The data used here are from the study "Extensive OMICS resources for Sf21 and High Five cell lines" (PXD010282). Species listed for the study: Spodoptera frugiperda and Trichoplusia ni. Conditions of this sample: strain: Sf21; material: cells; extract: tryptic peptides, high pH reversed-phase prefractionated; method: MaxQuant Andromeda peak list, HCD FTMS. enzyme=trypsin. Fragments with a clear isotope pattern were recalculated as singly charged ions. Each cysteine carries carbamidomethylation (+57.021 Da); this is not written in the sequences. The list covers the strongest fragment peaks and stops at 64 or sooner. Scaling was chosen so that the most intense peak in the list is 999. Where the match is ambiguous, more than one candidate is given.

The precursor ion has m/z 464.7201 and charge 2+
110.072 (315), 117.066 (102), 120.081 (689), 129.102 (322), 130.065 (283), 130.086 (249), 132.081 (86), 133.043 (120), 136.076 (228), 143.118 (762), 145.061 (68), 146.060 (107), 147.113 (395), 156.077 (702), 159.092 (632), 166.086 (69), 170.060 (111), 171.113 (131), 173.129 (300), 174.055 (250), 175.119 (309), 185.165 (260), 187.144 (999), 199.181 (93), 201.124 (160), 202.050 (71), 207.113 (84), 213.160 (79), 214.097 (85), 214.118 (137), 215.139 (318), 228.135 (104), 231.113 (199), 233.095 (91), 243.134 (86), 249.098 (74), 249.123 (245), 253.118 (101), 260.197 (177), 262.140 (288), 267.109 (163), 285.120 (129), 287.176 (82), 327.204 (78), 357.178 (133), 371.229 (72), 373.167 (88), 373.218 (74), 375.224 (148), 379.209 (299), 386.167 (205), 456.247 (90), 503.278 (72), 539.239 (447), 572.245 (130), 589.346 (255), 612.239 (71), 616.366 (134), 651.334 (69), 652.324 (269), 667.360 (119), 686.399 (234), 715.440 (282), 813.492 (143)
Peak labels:
m/z 175.119: y1+
m/z 379.209: y3+
m/z 539.239: y4+
m/z 652.324: y5+
m/z 249.123: a2+
m/z 120.081: Imm-F
m/z 133.043: Imm-C(cam)
Likeliest peptide: EFLCGFR
Confidence: 0.95
PTMs: only the fixed ones; Chemical formula: C42H61N11O11S; Theoretical neutral mass: 927.4273 Da; Measured neutral mass: 927.426 Da